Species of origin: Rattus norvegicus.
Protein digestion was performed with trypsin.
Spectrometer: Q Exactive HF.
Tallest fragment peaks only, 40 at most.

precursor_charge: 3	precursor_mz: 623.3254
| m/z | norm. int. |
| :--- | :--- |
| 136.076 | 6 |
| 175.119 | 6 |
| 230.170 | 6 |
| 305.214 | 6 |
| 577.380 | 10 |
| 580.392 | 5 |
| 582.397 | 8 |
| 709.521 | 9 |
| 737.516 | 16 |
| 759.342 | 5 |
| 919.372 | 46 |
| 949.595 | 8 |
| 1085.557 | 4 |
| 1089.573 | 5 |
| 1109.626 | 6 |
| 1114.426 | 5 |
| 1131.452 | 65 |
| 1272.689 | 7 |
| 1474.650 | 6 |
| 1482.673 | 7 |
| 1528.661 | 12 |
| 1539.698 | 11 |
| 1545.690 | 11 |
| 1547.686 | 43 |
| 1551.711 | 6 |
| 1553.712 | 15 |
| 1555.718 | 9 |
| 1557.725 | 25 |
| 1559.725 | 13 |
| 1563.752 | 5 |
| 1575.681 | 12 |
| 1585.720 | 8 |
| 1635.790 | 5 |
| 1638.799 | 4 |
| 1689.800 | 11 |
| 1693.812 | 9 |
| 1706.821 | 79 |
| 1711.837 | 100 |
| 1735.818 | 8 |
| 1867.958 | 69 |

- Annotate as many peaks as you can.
  p 1867.958
y9 1131.452
y7 919.372
b1 737.516
a1 709.521
b3 949.595
b5 1272.689
cleaved tag 305.214
y1 175.119
immonium Y 136.076
b4 1109.626
y6 759.342
y9-NH3 1114.426

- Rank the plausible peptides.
  (+304.21)-K(+304.21)PDC(+57.02)YYSNGR
ID confidence: very strong

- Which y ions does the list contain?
  y1, y6, y7 and y9.

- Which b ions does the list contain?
  b1, b3, b4 and b5.

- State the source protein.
  Carboxypeptidase M (Cpm, A6IGT0), residues 135 to 144.